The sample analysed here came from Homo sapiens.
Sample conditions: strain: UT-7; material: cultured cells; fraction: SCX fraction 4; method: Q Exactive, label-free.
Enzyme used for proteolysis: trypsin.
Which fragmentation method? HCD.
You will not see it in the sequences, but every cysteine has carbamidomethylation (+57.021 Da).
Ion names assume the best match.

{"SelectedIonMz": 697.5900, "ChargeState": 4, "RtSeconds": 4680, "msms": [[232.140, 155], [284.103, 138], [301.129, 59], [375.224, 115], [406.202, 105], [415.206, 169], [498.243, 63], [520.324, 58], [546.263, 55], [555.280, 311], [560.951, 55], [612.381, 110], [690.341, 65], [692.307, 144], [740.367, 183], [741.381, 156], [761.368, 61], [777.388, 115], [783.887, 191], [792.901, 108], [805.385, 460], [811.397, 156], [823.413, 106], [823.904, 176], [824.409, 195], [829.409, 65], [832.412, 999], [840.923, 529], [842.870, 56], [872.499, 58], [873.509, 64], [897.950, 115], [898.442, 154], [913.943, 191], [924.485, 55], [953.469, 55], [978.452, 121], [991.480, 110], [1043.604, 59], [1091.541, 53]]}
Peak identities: 832.412 (y15^2) | 555.280 (y15^3) | 824.409 (y15-17^2+i) | 913.943 (y16^2) | 783.887 (y14^2) | 740.367 (y13^2) | 823.904 (y15-17^2) | 232.140 (y2) | 978.452 (y8) | 823.413 (y15-18^2) | 829.409 (b8-18) | 498.243 (y4) | 1091.541 (y9)
Rank 1: QQSTTLSTLYPSTSSLLTNHQHEGR with an M+1 precursor
Confidence: low, 45%
Competing matches: Q(+0.98)QSTTLSTLYPSTSSLLTNHQHEGR, very low, 25%; QQ(+0.98)STTLSTLYPSTSSLLTNHQHEGR, very low, 15%
Protein match: Signal transducing adapter molecule 1 (STAM, Q92783)
Protein's organism: Homo sapiens